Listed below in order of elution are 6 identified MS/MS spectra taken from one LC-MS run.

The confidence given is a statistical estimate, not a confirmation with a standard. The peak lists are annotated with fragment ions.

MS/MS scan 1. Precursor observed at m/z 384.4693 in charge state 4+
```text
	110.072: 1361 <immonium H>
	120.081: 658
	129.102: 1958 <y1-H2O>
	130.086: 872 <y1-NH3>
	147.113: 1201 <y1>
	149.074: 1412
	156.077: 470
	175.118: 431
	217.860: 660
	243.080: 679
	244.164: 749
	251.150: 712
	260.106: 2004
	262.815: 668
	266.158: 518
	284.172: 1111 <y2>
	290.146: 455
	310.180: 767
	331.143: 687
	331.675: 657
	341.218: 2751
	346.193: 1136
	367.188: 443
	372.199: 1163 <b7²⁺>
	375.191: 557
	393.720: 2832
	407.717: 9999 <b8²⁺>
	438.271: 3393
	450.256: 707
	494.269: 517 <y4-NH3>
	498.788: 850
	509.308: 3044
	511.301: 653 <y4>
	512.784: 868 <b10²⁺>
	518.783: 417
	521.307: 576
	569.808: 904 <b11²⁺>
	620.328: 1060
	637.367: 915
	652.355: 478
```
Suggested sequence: SRTNARGAPLNIHK (probable)
Calculated monoisotopic mass: 1533.8488 Da
Order not fixed by the main ion series: S1-G7, P9-L10
Likely interfering peptide: MQAPPPK, charge 2, m/z 384.71; its peaks: 244.164 [y2]; 260.106 [b2]; 331.143 [b3]; 341.218 [y3]; 438.271 [y4]; 509.308 [y5]; 637.367 [y6]

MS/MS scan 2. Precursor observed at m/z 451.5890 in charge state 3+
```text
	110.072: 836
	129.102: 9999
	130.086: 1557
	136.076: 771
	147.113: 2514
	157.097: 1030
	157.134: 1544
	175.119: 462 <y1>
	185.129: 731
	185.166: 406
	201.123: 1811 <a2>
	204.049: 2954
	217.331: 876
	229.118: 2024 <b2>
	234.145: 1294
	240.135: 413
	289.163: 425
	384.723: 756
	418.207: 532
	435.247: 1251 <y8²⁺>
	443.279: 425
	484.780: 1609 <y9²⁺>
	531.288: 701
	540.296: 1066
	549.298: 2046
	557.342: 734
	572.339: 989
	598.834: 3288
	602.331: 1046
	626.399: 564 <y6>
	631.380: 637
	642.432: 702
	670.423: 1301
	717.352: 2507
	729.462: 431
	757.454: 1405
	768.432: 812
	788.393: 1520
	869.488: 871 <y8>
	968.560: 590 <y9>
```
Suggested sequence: DLVGVENLIAPGR (probable)
Calculated monoisotopic mass: 1351.7460 Da
Order not fixed by the main ion series: D1-L2, V3-G4, E6-N7, L8-G12

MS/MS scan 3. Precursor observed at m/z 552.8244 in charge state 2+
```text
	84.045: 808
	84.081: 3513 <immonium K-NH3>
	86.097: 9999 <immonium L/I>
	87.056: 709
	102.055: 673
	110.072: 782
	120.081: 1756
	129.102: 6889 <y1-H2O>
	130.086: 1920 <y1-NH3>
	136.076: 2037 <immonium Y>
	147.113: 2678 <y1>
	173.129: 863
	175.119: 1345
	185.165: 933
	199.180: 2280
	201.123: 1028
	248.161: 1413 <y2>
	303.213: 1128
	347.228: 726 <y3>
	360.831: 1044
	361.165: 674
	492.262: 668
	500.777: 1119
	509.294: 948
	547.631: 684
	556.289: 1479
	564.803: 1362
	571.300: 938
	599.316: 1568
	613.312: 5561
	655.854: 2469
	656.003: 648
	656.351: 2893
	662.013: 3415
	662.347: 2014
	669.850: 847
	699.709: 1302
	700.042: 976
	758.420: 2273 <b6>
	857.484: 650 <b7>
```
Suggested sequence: LYRLPDVTK (probable)
Calculated monoisotopic mass: 1103.6339 Da
Order not fixed by the main ion series: L1-D6

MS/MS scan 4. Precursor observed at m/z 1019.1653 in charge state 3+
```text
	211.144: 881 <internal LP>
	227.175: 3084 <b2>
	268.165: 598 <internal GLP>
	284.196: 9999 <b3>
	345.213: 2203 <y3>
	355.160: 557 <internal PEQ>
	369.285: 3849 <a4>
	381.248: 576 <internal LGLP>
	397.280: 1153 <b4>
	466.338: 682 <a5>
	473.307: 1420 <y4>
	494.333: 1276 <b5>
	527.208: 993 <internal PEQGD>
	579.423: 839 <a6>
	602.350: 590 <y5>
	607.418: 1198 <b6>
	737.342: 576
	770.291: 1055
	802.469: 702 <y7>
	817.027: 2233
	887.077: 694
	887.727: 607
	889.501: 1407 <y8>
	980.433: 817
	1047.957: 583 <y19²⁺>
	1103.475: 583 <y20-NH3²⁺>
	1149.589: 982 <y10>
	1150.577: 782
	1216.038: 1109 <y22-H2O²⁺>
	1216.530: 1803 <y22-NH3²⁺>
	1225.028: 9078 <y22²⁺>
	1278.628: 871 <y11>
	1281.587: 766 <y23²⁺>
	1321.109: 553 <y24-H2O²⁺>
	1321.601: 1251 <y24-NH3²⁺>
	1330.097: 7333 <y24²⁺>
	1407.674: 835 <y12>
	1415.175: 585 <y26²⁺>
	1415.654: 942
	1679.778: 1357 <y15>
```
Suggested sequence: LLGLPLPEQGDQDGSQEEEMSSLEKPTK (secure)
Calculated monoisotopic mass: 3054.4703 Da
Order not fixed by the main ion series: P7-Q9, G10-D13, G14-Q16, E19-M20, S22-L23, P26-K28

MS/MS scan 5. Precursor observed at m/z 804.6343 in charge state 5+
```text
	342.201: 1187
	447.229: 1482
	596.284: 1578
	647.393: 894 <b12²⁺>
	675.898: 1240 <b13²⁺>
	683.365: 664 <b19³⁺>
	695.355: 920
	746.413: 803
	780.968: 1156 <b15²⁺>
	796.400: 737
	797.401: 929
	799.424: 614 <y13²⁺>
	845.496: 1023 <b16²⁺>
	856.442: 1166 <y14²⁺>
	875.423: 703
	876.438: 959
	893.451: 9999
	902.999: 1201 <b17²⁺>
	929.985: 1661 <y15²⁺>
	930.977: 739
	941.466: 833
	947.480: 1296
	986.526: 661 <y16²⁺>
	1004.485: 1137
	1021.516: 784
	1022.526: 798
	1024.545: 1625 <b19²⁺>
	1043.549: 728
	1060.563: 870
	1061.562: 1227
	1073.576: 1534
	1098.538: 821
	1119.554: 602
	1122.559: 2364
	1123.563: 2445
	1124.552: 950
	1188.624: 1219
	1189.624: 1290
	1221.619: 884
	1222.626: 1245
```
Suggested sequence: GQRVVISNGRIIGPLEDNELFNQDDFHLLENIILK (probable)
Calculated monoisotopic mass: 4018.1276 Da
Order not fixed by the main ion series: G1-I12, P14-L15, N18-E19, Q23-K35

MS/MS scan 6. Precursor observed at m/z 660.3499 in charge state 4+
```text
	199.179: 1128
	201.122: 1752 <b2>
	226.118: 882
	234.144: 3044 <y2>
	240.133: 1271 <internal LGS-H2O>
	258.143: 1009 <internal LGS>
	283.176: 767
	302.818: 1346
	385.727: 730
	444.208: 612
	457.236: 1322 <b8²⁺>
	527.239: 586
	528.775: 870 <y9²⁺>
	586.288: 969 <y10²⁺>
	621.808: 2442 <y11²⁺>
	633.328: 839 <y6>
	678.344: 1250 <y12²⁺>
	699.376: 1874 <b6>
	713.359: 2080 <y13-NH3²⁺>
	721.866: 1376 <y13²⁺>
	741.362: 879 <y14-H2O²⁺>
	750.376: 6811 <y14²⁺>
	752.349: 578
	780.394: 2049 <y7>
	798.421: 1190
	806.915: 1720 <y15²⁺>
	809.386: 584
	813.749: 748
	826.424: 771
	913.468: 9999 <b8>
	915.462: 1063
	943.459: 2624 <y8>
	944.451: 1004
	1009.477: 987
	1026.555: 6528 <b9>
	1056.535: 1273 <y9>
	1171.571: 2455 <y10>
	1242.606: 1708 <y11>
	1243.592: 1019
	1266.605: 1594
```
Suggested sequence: SLLRDNVDLLGSLADLYFRAGDSK (secure)
Calculated monoisotopic mass: 2637.3762 Da
Order not fixed by the main ion series: S1-L2, L3-N6, V7-D8, R19-D22, S23-K24

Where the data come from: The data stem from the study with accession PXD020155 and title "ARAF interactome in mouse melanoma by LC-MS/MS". The sample was sourced from Mus musculus. The study asks which proteins bind ARAF in NRAS-mutated mouse melanoma cells. Endogenous ARAF was immunoprecipitated from ARAF-only cells (BRAF and CRAF double knockout, 5 replicates) and from control cells with shRNA knockdown of ARAF (4 replicates). The immune complexes were compared by label-free quantitative LC-MS/MS. Sample details: strain: NRAS-mutated mouse melanoma cells; material: cultured melanoma cells; medium: HAM F-12 with 10% fetal bovine serum; extract: anti-ARAF immunoprecipitation, on-bead tryptic digest. The peptides result from digestion with trypsin. Instrument: Q Exactive HF-X; fragmentation: HCD.